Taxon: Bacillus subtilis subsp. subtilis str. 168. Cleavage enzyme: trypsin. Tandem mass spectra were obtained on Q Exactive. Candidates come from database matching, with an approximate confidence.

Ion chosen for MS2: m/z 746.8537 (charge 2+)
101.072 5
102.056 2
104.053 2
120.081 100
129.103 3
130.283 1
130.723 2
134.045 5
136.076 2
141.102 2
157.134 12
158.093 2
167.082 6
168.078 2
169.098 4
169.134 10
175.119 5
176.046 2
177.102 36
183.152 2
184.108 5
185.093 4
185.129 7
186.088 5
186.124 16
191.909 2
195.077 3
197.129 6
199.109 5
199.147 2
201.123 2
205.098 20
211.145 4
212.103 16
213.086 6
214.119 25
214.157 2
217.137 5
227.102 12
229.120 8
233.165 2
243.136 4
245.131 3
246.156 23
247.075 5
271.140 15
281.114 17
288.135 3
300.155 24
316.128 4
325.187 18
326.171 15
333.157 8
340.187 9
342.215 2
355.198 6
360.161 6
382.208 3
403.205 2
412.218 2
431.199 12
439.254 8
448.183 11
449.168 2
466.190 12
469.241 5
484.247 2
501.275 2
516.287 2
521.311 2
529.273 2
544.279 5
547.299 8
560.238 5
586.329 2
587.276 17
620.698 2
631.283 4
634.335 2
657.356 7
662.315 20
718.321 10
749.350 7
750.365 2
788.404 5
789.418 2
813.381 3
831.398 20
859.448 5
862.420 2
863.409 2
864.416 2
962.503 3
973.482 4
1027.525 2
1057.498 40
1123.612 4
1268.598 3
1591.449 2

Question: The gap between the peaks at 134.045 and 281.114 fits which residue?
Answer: The difference is 147.069, which corresponds to phenylalanine (F), residue mass 147.068.

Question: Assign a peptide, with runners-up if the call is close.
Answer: ALDMLEASPVQGFD
P(correct): 99%

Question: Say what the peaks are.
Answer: 120.081: imm F, 300.155: b3, 831.398: b8, 662.315: y6, 325.187: int. PVQ, 281.114: y2, 431.199: b4, 466.190: y4, 157.134: a2, 448.183: y4-H2O, 333.157: int. QGF, 749.350: y7, 185.129: b2, 355.198: int. ASPV, 360.161: int. LDM, 101.072: imm Q, 134.045: y1, 544.279: b5, 813.381: b8-H2O, 382.208: int. PVQG, 104.053: imm M, 1027.525: b10, 516.287: a5, 412.218: int. SPVQ, 102.056: imm E, 403.205: a4, 449.168: y4-NH3

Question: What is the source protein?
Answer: Malate dehydrogenase (mdh, P49814), residues 48 to 61.

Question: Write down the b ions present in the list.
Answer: b2, b3, b4, b5, b8 and b10.